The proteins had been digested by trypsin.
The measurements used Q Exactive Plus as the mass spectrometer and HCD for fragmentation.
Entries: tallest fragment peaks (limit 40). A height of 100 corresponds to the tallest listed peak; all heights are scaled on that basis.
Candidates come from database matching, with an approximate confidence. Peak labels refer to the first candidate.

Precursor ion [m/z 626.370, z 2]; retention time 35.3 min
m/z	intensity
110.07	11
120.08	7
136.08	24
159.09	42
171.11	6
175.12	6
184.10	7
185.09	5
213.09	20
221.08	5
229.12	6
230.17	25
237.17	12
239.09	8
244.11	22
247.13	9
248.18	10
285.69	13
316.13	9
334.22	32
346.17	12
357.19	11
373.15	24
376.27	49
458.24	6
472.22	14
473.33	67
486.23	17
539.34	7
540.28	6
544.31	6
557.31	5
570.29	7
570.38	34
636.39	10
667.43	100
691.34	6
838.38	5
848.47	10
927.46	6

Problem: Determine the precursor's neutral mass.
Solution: The value is 1250.725 Da, the product of (m/z − 1.00728) and 2.

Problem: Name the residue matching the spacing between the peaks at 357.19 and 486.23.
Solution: Delta = 129.04; match: glutamate (E) (residue mass 129.04).

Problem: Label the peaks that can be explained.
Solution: y1 376.27, y2 473.33, y3 570.38, y4 667.43, y4(2+) 334.22, b2 171.11, b3 357.19, b4 486.23, a4 458.24, internal-EV 229.12, internal-GW 244.11, internal-WE 316.13, internal-GWE 373.15, internal-GWEV 472.22, Imm-W 159.09, intact tag 230.17

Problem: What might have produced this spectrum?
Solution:
1) IGWEVPPPK(tmt) | 99%

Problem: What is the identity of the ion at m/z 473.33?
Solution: The signal at m/z 473.33 is annotated y2: the last 2 residues (PK), charge 1+.

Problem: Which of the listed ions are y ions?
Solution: y1, y2, y3 and y4.

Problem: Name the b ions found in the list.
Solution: b2, b3 and b4.